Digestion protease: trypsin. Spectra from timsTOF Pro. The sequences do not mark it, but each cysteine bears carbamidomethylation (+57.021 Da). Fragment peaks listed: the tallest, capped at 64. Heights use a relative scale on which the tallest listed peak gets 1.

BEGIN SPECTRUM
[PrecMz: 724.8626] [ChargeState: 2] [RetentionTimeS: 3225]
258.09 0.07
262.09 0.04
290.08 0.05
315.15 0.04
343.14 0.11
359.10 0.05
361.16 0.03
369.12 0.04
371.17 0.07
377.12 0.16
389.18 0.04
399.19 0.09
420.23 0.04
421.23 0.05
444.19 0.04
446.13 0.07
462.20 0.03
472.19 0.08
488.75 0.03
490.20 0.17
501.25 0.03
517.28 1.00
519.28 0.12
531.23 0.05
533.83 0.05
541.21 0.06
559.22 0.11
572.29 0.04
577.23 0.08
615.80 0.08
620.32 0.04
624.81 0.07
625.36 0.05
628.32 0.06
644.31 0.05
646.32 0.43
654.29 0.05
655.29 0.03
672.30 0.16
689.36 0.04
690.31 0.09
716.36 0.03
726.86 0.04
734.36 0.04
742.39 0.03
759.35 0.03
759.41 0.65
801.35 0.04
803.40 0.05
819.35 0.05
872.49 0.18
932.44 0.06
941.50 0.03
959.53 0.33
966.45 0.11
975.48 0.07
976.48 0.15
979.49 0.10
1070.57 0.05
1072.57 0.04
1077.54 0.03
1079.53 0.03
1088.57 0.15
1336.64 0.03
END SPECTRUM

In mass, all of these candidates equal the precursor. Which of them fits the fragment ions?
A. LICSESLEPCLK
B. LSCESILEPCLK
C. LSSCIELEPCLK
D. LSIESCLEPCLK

Answer: B

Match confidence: 99%
Fragment annotation:
420.23  y3
517.28  y4
646.32  y5
759.41  y6
872.49  y7
959.53  y8
1088.57  y9
624.81  y10(2+)
361.16  b3
490.20  b4
577.23  b5
690.31  b6
803.40  b7
932.44  b8
628.32  y5-H2O
742.39  y6-NH3
941.50  y8-H2O
1070.57  y9-H2O
615.80  y10-H2O(2+)
343.14  b3-H2O
472.19  b4-H2O
559.22  b5-H2O
672.30  b6-H2O
462.20  a4
716.36  p-NH3(2+)
258.09  internal PC
262.09  internal CE-CO
290.08  internal CE
359.10  internal SCE-H2O
371.17  internal PCL
377.12  internal SCE